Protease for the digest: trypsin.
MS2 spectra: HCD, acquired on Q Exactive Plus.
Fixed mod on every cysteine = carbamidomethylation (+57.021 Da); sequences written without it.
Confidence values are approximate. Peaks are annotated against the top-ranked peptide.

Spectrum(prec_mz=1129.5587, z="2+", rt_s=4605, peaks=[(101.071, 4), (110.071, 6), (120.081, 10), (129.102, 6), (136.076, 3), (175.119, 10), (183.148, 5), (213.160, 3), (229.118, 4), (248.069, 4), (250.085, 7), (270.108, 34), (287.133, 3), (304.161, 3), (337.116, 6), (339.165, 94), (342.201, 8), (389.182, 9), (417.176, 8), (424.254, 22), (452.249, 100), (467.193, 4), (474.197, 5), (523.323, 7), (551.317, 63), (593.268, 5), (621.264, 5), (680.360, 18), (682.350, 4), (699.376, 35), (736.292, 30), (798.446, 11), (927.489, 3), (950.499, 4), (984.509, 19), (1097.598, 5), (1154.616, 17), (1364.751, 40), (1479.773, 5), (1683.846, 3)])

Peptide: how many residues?
Peptide length = 22 residues.

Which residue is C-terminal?
Arginine (R)

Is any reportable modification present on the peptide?
No, there is none to report.

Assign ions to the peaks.
y13 at 1364.751, y6 at 699.376, internal PGD at 270.108, y9 at 984.509, y11 at 1154.616, y7 at 798.446, F immonium at 120.081, y1 at 175.119, internal PGDF at 417.176, y14 at 1479.773, internal PGDFG at 474.197, y10 at 1097.598, internal PGDFGF at 621.264, internal DFGF at 467.193, y6-NH3 at 682.350, y8 at 927.489, y2 at 304.161, y2-NH3 at 287.133

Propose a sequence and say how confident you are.
SAPGDFGFDPLGLGEVPANLER 99%

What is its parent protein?
Chlorophyll a-b binding protein 6, chloroplastic (LHCA1, Q01667), residues 61 to 82.

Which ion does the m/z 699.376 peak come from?
m/z 699.376 is identified as y6, representing the last 6 residues (PANLER), charge 1+.